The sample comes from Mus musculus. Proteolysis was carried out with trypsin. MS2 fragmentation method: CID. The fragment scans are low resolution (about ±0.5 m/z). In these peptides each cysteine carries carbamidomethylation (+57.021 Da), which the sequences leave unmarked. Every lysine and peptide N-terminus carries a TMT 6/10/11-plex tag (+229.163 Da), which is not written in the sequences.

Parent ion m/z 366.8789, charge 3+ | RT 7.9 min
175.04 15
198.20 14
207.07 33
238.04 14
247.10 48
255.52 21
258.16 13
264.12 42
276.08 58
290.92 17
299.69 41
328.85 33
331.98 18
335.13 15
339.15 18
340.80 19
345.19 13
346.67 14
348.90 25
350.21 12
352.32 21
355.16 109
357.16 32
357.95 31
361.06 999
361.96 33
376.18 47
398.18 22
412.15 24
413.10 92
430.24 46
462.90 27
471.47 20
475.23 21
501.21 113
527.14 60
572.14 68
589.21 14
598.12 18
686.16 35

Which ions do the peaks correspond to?
276.08 = y2 +TR, 413.10 = y3 +H, 527.14 = y4 +N, 264.12 = y4++, 299.69 = y5++ +A, 430.24 = b2 +SL, 501.21 = b3 +A, 462.90 = b7++, 361.06 = precursor-H2O+++

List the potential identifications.
SLAANHTR
P(correct): 0.99